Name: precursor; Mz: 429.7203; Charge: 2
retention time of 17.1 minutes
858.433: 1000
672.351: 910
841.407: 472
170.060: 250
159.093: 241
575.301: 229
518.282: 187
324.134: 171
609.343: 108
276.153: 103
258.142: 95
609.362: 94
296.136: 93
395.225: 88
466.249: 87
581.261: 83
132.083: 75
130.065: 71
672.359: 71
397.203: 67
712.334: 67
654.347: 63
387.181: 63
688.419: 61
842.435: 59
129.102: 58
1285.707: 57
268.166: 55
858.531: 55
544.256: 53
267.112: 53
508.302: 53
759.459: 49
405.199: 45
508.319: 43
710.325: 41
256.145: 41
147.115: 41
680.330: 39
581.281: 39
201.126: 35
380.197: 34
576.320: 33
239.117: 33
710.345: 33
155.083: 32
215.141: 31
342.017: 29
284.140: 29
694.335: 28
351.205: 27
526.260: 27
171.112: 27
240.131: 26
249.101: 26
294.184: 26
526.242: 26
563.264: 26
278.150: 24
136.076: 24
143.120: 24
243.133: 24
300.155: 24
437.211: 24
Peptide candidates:
* WPGLEEK, almost certain, 99%
Calculated monoisotopic mass: 857.4283 Da | Error: -2.6 ppm | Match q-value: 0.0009 | Measured neutral mass: 857.426 Da | Residues whose order the peaks leave open: none
Fragment assignments:
ion	m/z
y1-H2O	129.10
y1	147.12
immonium W	159.09
a2	256.15
y2-H2O	258.14
internal PGL	268.17
y2	276.15
b2	284.14
internal GLE	300.16
y3-H2O	387.18
y3	405.20
y4	518.28
y5	575.30
y6-H2O	654.35
y6	672.36
b6	712.33
parent	858.43

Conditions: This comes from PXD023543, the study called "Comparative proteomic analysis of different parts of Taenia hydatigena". organism=Taenia hydatigena. Protein cleavage by trypsin. The data come from TripleTOF 5600.